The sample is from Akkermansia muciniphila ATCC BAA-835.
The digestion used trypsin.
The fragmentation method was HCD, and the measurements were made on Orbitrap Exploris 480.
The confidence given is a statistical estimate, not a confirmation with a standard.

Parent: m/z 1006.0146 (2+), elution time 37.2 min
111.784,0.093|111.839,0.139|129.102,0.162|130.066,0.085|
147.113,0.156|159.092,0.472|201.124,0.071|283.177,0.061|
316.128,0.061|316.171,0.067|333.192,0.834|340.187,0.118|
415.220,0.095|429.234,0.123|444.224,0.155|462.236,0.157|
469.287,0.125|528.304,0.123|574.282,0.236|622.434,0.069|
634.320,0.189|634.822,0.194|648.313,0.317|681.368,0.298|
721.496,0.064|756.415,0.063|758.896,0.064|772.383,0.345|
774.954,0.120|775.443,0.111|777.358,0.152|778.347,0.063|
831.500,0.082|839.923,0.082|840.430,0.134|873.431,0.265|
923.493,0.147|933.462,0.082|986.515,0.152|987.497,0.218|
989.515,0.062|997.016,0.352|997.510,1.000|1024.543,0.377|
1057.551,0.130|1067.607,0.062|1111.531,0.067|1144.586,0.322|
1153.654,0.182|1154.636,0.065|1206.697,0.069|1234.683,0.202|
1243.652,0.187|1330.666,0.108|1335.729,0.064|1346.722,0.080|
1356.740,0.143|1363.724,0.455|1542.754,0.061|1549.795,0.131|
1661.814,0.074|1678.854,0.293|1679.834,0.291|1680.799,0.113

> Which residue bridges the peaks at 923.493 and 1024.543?
The two peaks differ by 101.050; this matches threonine (T), residue mass 101.048.

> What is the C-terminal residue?
Lysine, written K.

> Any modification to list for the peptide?
Modifications to report: none.

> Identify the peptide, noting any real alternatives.
#1 QALRPDLETPIEWEWK [confident]

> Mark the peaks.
{"y1-H2O": 129.102, "y1": 147.113, "imm W": 159.092, "int. EW": 316.128, "y2": 333.192, "int. PIE": 340.187, "y3-H2O": 444.224, "y3": 462.236, "b4": 469.287, "y4": 648.313, "b6": 681.368, "y5": 777.358, "b14²⁺": 839.923, "b14²⁺ isotope": 840.430, "b8": 923.493, "y7": 987.497, "p-H2O²⁺": 997.016, "p-NH3²⁺": 997.510, "b9": 1024.543, "b11": 1234.683, "y10": 1330.666, "a12": 1335.729, "b12": 1363.724, "y12": 1542.754, "b13": 1549.795, "b14-NH3": 1661.814, "b14": 1678.854}
Another precursor seems to contribute: ISLDVLDKPATPGKLILVSAITPTPSGEGK, charge 3, m/z 1006.58; its peaks: b2 201.124, b4 429.234, b5 528.304, y6 574.282, b7 756.415, y8 772.383, y9 873.431, y10 986.515, y11 1057.551, y12 1144.586, y13 1243.652, y14 1356.740